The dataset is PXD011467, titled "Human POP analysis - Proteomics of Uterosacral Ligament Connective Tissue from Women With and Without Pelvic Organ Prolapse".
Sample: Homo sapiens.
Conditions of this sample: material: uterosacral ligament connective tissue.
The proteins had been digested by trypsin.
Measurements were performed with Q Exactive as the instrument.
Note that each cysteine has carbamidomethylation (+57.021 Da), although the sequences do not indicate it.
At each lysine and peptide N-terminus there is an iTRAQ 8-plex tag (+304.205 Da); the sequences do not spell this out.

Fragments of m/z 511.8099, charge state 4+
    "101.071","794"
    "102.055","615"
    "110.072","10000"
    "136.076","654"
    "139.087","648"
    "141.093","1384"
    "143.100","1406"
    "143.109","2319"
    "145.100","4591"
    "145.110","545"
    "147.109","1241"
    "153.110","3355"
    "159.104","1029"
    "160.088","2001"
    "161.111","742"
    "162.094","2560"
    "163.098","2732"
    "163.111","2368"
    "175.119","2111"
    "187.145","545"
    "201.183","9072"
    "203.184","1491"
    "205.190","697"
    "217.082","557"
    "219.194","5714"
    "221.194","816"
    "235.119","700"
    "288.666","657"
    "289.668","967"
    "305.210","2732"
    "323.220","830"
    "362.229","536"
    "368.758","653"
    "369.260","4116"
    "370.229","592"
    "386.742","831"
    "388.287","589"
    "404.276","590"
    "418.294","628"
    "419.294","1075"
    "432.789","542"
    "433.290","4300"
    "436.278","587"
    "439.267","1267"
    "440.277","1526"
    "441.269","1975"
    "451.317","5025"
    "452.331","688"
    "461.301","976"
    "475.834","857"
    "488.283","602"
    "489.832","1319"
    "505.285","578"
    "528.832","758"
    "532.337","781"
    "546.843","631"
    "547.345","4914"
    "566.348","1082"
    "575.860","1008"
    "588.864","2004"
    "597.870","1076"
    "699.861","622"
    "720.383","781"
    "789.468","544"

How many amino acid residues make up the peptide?
A total of 10 residues.

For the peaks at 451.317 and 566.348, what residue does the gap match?
A residue mass of 115.027, that of aspartate (D), matches the observed gap of 115.031.

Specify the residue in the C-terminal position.
That is lysine (K).

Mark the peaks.
451.32 → y1
566.35 → y2
369.26 → b1(2+)
433.29 → b2(2+)
489.83 → b3(2+)
547.35 → b4(2+)
597.87 → b5(2+)
720.38 → y4-NH3
588.86 → b5-H2O(2+)
101.07 → immonium Q
305.21 → intact tag

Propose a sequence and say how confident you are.
KQLDTLGNDK
Match probability: 99%